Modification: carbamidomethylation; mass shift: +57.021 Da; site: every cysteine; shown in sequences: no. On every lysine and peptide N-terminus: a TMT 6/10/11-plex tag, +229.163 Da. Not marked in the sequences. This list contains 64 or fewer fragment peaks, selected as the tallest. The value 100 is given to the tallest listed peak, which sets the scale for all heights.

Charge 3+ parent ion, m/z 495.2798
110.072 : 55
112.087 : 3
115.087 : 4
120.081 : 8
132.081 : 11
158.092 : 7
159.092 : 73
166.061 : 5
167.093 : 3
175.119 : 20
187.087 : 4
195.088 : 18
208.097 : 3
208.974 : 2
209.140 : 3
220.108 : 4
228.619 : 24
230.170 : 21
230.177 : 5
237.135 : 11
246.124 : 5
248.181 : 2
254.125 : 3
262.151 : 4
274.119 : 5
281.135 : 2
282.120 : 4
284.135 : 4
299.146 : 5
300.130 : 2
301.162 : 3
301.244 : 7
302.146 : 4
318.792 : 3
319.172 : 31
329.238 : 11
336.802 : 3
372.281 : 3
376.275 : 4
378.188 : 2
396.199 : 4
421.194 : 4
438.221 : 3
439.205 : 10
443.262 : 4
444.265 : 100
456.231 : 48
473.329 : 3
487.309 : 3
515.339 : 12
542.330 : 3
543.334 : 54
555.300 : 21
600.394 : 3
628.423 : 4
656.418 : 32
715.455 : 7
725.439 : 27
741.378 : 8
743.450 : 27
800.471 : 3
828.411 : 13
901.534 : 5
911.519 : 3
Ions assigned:
ion	m/z
Imm-H	110.072
Imm-R-17	112.087
y(1)-17	158.092
Imm-W	159.092
internal HG-28	167.093
y(1)	175.119
internal HG	195.088
internal VH-28	209.140
y(4)-17(2+)	220.108
y(4)(2+)	228.619
intact tag	230.170
internal VH	237.135
internal SW-28	246.124
y(2)	262.151
internal SW	274.119
internal HGS	282.120
y(3)-18	301.162
a(1)	301.244
y(3)-17	302.146
y(3)	319.172
b(1)	329.238
y(4)-18	438.221
y(4)-17	439.205
b(2)	444.265
y(4)	456.231
a(3)	515.339
b(3)	543.334
y(5)	555.300
a(4)	628.423
b(4)	656.418
a(5)	715.455
b(5)-18	725.439
y(6)	741.378
b(5)	743.450
y(7)	828.411
b(6)-18	911.519
Peptide: VDVLSWVHGSR
Assignment confidence: 99%
Modified residues: only the fixed ones | Formula: C64[13C]4H107N18[15N]O18 | Precursor error: +2.0 ppm | Backbone bonds with an ion: 10 of 10 | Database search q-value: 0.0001 | Observed mass: 1482.818 Da

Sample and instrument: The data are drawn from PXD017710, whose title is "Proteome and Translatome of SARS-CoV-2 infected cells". Derived from Homo sapiens. Conditions of this sample: run type: fraction series; material: cells; fraction: 8. The peptides result from digestion with trypsin. Fragmentation was carried out by HCD, with Q Exactive HF as the instrument.